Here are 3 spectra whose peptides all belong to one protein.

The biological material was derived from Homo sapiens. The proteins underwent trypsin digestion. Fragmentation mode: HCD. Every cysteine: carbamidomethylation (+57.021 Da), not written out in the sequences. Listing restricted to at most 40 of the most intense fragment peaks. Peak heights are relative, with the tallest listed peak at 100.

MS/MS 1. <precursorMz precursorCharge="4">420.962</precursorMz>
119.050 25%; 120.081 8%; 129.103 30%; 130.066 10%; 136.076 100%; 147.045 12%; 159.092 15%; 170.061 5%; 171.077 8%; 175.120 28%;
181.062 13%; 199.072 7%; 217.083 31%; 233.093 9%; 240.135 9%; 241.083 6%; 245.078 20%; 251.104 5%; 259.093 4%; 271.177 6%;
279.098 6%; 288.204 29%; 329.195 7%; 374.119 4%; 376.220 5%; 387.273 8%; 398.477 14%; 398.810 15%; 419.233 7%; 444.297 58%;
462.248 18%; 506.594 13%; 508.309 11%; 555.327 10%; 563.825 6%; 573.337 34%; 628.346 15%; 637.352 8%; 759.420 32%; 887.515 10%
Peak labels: 175.120: y1 +R | 288.204: y2 +L | 387.273: y3 +V | 444.297: y4 +G | 573.337: y5 +E | 759.420: y6 +W | 887.515: y7 +K | 508.309: y8^2 +K | 637.352: y10^2 +EE | 506.594: y12^3 +N[Deamidated]E | 279.098: b2 +YN[Deamidated] | 271.177: y2-17 | 555.327: y5-18 | 563.825: y9-18^2 | 628.346: y10-18^2 | 251.104: a2 | 217.083: int. N[Deamidated]E-28 | 241.083: int. EE-18 | 245.078: int. N[Deamidated]E | 259.093: int. EE | 374.119: int. N[Deamidated]EE | 136.076: imm Y | 159.092: imm W
First choice: YN[Deamidated]EEEKKWEGVLR (confidence 99%)

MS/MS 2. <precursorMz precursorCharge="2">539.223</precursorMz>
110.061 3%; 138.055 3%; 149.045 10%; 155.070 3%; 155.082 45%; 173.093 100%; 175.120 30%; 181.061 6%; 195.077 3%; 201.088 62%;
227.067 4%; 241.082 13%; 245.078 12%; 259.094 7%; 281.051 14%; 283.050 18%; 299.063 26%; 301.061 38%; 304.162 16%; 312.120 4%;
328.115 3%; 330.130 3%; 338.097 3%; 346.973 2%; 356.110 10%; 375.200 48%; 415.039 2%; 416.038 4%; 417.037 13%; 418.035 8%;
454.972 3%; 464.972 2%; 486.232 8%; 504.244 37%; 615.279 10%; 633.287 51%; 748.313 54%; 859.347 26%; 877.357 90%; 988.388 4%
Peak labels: 175.120: y1 +R | 304.162: y2 +E | 375.200: y3 +A | 504.244: y4 +E | 633.287: y5 +E | 748.313: y6 +D | 877.357: y7 +E | 201.088: b2 +AE | 330.130: b3 +E | 486.232: y4-18 | 615.279: y5-18 | 859.347: y7-18 | 988.388: y8-18 | 312.120: b3-18 | 173.093: a2 | 227.067: int. ED-18 | 241.082: int. EE-18 | 245.078: int. ED | 259.094: int. EE
First choice: AEEDEEAER (confidence 99%)

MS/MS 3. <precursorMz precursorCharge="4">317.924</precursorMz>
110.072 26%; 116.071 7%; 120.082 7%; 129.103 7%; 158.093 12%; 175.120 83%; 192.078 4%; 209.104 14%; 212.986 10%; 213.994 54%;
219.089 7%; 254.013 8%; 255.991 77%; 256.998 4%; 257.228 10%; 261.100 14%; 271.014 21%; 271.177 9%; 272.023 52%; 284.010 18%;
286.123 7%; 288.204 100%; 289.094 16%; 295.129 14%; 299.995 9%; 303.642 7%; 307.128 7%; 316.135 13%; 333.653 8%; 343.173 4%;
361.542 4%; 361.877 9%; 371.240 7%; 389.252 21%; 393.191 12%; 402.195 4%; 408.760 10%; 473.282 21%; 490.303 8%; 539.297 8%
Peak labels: 175.120: y1 +R | 288.204: y2 +L | 389.252: y3 +T | 490.303: y4 +T | 408.760: y7^2 +GRI | 473.282: y8^2 +E | 361.542: y9^3 +H | 333.653: b6^2 | 158.093: y1-17 | 271.177: y2-17 | 371.240: y3-18 | 209.104: int. AH | 343.173: int. EGR | 110.072: imm H
First choice: DAHEGRITTLR (confidence 99%)

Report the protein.
Kelch-like protein 40 (KLHL40, Q2TBA0).

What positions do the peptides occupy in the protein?
DAHEGRITTLR (259-269), AEEDEEAER (292-300), YNEEEKKWEGVLR (586-598).

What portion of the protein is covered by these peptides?
In residues: 33 of 621, or 5%.